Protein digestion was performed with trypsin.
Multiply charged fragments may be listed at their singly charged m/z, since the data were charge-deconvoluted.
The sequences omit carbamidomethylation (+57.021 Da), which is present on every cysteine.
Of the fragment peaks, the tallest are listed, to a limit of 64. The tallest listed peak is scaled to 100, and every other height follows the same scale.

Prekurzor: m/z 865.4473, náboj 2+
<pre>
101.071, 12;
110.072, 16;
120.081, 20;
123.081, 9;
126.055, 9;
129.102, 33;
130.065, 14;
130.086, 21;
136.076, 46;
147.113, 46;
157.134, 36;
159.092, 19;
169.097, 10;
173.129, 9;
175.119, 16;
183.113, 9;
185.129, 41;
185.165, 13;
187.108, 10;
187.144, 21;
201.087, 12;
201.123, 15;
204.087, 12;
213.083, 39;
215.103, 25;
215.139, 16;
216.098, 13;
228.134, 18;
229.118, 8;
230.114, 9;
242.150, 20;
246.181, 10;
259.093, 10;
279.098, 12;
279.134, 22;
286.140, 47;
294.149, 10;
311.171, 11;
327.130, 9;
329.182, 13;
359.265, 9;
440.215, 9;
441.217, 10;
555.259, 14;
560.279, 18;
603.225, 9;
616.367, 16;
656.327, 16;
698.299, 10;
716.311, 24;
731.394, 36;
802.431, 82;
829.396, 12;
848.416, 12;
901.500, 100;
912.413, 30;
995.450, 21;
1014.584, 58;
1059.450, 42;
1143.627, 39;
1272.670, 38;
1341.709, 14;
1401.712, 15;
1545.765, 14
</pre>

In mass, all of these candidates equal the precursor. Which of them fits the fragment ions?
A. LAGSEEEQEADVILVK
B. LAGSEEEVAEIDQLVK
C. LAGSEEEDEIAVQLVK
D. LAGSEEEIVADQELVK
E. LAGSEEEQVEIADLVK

D

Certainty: confident, 99%
Fragment annotation:
y8	901.500
y7	802.431
y9	1014.584
VAD internal	286.140
y1	147.113
b2	185.129
y10	1143.627
y11	1272.670
y6	731.394
a2	157.134
y1-H2O	129.102
b7	716.311
y1-NH3	130.086
b3	242.150
y5	616.367
y12	1401.712
y14	1545.765
b4	329.182
AGS internal	216.098
b8	829.396
immonium Q	101.071
b4-H2O	311.171
b7-H2O	698.299
EE internal	259.093
y2	246.181
b5-H2O	440.215
y3	359.265